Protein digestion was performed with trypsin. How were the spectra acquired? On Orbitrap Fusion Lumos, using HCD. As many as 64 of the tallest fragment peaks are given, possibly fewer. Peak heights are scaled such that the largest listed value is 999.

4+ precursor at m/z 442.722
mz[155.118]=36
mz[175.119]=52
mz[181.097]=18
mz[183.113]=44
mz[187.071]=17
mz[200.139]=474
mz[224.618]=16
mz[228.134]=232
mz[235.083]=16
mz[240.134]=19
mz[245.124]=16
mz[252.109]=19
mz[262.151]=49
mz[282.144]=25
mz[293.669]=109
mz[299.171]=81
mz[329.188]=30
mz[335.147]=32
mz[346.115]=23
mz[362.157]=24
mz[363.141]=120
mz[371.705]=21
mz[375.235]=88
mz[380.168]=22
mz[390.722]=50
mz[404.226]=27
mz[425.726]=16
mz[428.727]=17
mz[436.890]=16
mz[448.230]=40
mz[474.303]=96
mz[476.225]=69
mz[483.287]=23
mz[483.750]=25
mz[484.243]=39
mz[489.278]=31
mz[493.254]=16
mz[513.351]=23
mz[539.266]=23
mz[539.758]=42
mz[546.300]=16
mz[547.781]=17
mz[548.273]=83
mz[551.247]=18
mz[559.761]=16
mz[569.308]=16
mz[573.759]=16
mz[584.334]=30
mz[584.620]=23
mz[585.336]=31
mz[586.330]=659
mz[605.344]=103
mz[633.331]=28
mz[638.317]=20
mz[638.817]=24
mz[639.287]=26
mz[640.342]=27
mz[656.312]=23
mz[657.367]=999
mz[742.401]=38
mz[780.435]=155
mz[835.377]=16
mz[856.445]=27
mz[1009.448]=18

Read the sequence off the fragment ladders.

Precursor (4+) at m/z 442.722: neutral mass 1766.859 Da.

The y ladder begins at 19.018 (water plus a proton) and is read from the C-terminus:
y1 175.119: +156.101 = R
y2 262.151: +87.032 = S
y3 375.235: +113.084 = L/I
y4 474.303: +99.068 = V
y5 605.344: +131.041 = M
y6 742.401: +137.057 = H
y7 856.445: +114.044 = N
From: last y ion; to: whole peptide (MH+); difference: 911.42 = a gap, not read here

We read the b series from the N-terminus, starting from a proton (1.007):
b 380.168: +379.161 = a gap, not read here
b 493.254: +113.086 = L/I
b 656.312: +163.058 = Y

From b 656.312, y 856.445 and the neutral mass: 256.12 = perhaps Q + Q

What the steps support is <gap 379.161>LY<gap 256.12>NHMVLSR; they leave the rest open. Read L as L or I.

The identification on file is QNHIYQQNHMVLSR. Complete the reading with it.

379.161 = QNH (calculated 379.160)
256.12 = QQ (calculated 256.117)
Peptide mass: 1766.863 Da (calculated).

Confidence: confident, 99%
Interpreted peaks: 175.119 is y1+ +R | 262.151 is y2+ +S | 375.235 is y3+ +L | 474.303 is y4+ +V | 605.344 is y5+ +M | 742.401 is y6+ +H | 371.705 is y6++ | 856.445 is y7+ +N | 428.727 is y7++ | 638.317 is y10++ +YQQ | 380.168 is b3+ +QNH | 493.254 is b4+ +I | 656.312 is b5+ +Y | 245.124 is y2-NH3+ | 483.750 is y8-H2O++ | 484.243 is y8-NH3++ | 547.781 is y9-H2O++ | 548.273 is y9-NH3++ | 362.157 is b3-H2O+ | 363.141 is b3-NH3+ | 476.225 is b4-NH3+ | 639.287 is b5-NH3+ | 1009.448 is b8-NH3+ | 573.759 is b9-NH3++ | 638.817 is y10++ isotope
Probably mixed in: NIAPNISR (2+), giving 228.134 is b2+ | 299.171 is b3+ | 489.278 is y4+ | 586.330 is y5+ | 657.367 is y6+